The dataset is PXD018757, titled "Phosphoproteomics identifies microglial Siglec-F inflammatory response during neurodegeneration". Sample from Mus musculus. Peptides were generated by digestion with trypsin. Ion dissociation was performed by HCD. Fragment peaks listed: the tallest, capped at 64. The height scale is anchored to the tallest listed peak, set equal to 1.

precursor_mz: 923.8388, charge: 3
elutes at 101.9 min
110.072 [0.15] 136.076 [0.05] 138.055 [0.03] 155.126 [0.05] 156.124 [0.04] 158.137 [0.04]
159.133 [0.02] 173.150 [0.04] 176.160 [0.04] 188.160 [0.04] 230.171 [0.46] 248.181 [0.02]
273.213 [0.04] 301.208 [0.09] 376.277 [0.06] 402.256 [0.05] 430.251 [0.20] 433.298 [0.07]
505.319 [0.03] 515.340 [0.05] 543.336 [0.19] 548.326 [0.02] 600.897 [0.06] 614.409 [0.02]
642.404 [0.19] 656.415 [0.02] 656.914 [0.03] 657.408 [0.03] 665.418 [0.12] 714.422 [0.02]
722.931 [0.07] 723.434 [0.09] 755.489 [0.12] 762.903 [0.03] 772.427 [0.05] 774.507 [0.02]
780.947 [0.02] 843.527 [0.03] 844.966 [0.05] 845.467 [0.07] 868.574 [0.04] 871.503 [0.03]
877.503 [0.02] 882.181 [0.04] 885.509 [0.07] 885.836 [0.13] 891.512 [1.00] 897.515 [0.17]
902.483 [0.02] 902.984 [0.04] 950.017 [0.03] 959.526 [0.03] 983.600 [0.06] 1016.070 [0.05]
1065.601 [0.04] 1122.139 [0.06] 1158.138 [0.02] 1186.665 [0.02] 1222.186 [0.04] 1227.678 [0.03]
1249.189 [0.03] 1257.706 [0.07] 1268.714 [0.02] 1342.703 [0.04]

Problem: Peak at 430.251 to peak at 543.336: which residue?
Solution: Peak-to-peak difference 113.085; matches leucine or isoleucine (L/I), residue mass 113.084.

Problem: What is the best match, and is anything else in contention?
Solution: [TMT6plex]-AELVLIDEDDEK[TMT6plex]S[Phospho]LREK[TMT6plex] (confidence 99%)

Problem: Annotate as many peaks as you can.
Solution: {"376.277": "y1", "505.319": "y2", "774.507": "y4", "301.208": "b1", "430.251": "b2", "543.336": "b3", "642.404": "b4", "755.489": "b5", "868.574": "b6", "983.600": "b7", "1227.678": "b9", "1342.703": "b10", "843.527": "y5-98", "600.897": "y6-98^2", "665.418": "y7-98^2", "722.931": "y8-98^2", "844.966": "y10-98^2", "902.483": "y11-98^2", "273.213": "a1", "402.256": "a2", "515.340": "a3", "614.409": "a4", "230.171": "whole tag", "723.434": "y8-98^2+i", "845.467": "y10-98^2+i", "902.984": "y11-98^2+i"}

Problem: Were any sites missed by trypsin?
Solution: The enzyme failed to cut after K12 and R15, giving a count of 2.